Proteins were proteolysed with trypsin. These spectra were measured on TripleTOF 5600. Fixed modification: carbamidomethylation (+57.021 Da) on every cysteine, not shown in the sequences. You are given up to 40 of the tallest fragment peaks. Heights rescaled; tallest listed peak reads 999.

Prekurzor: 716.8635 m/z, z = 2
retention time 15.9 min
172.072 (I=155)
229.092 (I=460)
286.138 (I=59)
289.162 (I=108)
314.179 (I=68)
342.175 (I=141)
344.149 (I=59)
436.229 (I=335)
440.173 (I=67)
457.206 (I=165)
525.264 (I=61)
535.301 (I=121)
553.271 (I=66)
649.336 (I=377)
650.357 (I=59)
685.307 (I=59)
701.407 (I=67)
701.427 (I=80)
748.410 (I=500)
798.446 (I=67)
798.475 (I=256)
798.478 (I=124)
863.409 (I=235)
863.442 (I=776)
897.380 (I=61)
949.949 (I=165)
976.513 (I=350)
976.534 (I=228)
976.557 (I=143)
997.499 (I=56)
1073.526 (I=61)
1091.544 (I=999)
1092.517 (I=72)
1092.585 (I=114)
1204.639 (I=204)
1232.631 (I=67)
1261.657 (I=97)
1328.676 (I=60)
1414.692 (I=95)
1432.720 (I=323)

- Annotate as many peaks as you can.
  172.072 [b2]; 229.092 [b3]; 286.138 [internal GLD]; 289.162 [y2]; 342.175 [b4]; 436.229 [y3]; 440.173 [b5-17]; 457.206 [b5]; 535.301 [y4]; 553.271 [b6-17]; 649.336 [y5]; 685.307 [b7]; 748.410 [y6]; 863.442 [y7]; 976.513 [y8]; 997.499 [b10]; 1073.526 [y9-18]; 1091.544 [y9]; 1204.639 [y10]; 1261.657 [y11]; 1432.720 [prec]

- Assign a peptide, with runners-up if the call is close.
  #1 NGGLDLDVNVFNR	99%